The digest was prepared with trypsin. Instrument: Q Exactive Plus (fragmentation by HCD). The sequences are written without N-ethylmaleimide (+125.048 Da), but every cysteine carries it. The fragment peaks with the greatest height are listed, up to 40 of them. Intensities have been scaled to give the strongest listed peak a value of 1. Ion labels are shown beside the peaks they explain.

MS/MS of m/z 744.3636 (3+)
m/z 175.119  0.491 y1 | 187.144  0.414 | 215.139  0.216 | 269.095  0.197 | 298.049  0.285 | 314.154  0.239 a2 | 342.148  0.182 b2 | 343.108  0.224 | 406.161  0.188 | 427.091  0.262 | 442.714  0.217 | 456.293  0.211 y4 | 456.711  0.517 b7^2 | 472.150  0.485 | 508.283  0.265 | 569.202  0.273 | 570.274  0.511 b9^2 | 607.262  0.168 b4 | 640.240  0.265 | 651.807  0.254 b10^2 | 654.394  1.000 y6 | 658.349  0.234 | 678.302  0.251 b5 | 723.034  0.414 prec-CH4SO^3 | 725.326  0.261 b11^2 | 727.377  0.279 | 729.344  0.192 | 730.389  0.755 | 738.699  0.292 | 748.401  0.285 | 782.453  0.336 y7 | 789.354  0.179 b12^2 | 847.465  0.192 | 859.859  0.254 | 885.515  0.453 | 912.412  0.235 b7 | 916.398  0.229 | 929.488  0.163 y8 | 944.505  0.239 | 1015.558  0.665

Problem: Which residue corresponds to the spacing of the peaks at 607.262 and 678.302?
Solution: The step is 71.040; alanine (A) has residue mass 71.037 and matches it.

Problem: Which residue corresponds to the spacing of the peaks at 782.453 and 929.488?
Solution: A difference of 147.035 is observed; it matches methionine (M) with oxidation, residue mass 147.035.

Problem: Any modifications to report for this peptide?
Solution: Modified: yes (oxidation on M11).

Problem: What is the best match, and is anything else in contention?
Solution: {"CIQHAPHINYM(ox)QPTPLAR": 0.99}

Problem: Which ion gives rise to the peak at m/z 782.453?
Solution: What appears at m/z 782.453 is y7, namely the last 7 residues (QPTPLAR), charge 1+.

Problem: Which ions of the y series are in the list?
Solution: y1, y4, y6, y7 and y8.